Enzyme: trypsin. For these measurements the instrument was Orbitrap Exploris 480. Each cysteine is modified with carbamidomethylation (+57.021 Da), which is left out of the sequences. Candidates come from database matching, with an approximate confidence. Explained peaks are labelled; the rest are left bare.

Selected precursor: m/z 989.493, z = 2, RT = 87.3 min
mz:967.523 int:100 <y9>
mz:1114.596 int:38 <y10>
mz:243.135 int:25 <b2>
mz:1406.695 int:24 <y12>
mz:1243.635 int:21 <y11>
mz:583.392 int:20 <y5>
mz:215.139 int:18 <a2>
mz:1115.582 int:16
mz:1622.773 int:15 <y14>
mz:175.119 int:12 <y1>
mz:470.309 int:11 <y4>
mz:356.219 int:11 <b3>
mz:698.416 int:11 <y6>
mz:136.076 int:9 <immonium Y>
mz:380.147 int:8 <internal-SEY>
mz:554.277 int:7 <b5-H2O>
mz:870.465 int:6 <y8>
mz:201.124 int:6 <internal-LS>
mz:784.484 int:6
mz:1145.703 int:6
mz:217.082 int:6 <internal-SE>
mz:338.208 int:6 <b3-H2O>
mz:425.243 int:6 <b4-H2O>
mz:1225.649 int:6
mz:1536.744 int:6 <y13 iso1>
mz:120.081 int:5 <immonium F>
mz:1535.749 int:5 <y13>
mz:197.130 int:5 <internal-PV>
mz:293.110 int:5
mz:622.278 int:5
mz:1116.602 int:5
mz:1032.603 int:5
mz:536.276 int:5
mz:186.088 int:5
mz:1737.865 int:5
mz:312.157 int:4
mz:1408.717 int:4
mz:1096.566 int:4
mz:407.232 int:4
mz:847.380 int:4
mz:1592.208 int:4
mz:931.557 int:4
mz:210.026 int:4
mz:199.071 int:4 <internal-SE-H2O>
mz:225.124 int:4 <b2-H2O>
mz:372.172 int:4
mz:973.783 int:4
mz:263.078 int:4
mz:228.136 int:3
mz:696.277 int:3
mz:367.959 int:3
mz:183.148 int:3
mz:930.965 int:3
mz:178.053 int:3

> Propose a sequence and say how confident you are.
ELLSEYEFPGDDIPVVR
Conf.: confident

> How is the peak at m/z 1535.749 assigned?
Identity of m/z 1535.749: y13 - the last 13 residues (EYEFPGDDIPVVR), charge 1+.